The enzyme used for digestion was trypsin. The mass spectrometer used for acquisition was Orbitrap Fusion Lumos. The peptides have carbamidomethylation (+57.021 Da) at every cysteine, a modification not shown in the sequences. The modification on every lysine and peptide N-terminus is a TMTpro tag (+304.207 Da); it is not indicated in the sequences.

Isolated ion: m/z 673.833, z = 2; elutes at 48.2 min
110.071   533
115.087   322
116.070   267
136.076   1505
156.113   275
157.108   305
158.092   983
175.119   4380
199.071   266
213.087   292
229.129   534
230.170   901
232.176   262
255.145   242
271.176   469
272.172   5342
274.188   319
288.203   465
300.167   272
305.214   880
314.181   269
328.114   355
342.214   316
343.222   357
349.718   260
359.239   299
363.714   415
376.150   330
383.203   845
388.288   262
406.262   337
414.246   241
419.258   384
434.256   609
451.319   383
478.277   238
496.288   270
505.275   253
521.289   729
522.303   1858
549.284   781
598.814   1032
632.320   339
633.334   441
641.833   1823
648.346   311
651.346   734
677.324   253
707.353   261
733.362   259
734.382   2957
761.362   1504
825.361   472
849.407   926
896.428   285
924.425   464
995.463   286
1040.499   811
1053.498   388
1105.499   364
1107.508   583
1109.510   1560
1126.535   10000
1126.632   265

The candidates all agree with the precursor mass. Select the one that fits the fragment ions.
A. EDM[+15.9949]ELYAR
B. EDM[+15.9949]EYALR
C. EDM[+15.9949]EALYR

Answer: B
Counting the matched b and y ions gives 6 for A, 8 for B and 6 for C.

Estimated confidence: almost certain
Assignments:
| m/z | ion |
|---|---|
| 175.119 | y1 |
| 288.203 | y2 |
| 359.239 | y3 |
| 522.303 | y4 |
| 651.346 | y5 |
| 434.256 | b1 |
| 549.284 | b2 |
| 825.361 | b4 |
| 157.108 | y1-18 |
| 158.092 | y1-17 |
| 271.176 | y2-17 |
| 342.214 | y3-17 |
| 505.275 | y4-17 |
| 633.334 | y5-18 |
| 734.382 | y6-64 |
| 849.407 | y7-64 |
| 632.320 | b3-64 |
| 761.362 | b4-64 |
| 924.425 | b5-64 |
| 995.463 | b6-64 |
| 406.262 | a1 |
| 521.289 | a2 |
| 641.833 | precursor-64(2+) |
| 136.076 | immonium Y |
| 305.214 | tag ion |